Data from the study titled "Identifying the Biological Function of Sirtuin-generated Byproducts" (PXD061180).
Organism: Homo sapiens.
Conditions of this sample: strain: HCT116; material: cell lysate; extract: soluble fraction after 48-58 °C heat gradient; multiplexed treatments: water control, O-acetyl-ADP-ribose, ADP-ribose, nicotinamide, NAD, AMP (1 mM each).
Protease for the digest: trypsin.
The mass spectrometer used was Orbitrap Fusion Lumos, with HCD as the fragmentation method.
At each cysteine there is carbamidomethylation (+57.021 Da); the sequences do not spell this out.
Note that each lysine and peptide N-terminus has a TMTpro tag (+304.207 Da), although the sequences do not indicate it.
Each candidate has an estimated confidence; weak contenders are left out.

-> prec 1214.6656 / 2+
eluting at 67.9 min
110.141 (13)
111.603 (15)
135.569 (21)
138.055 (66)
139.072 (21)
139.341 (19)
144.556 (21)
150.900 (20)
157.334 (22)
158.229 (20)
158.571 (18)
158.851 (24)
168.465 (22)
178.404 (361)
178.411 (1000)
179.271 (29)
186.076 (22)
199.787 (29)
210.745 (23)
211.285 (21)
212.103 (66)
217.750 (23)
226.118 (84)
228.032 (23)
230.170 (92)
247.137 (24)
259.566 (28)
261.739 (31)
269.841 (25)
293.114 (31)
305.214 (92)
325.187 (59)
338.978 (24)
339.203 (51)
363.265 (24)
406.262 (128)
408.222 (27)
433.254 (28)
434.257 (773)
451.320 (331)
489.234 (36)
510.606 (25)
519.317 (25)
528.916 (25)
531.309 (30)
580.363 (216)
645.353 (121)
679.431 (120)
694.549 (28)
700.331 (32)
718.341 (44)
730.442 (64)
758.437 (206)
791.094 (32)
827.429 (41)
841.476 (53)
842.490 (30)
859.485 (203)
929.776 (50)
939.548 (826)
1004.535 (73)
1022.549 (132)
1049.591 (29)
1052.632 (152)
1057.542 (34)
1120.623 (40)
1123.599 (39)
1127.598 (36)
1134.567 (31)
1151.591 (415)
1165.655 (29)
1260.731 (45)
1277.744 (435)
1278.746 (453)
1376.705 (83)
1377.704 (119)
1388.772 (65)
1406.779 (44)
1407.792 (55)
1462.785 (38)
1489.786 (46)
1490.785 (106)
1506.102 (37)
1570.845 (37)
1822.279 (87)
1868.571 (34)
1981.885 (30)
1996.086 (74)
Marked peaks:
212.103 → internal-PN
226.118 → internal-PQ
293.114 → internal-YE
305.214 → intact tag
325.187 → internal-PNL
339.203 → internal-PQL
406.262 → a1+
434.257 → b1+
451.320 → y1+
489.234 → internal-PYVE
531.309 → b2+
580.363 → y2+
645.353 → b3+
679.431 → y3+
718.341 → internal-PNLTYE
730.442 → a4+
758.437 → b4+
841.476 → b5-H2O+
842.490 → y4+
859.485 → b5+
939.548 → y5+
1004.535 → b6-H2O+
1022.549 → b6+
1052.632 → y6+
1123.599 → a7+
1134.567 → b7-NH3+
1151.591 → b7+
1277.744 → y8+
1278.746 → y8+ iso1
1376.705 → b9+
1377.704 → b9+ iso1
1388.772 → y9-H2O+
1406.779 → y9+
1407.792 → y9+ iso1
1489.786 → b10+
What it could be:
- EPNLTYEPQLPYVEK 99%
PTMs: only the fixed ones | Theoretical neutral mass: 2427.3183 Da | Mass error: -0.7 ppm | Backbone bonds with an ion: 13 of 14 | Protein match: Tight junction protein 1 (TJP1, Q07157) | Location: 1034-1048 | Protein's organism: Homo sapiens | Precursor neutral mass: 2427.317 Da | Order not shown by the fragments: P8-Q9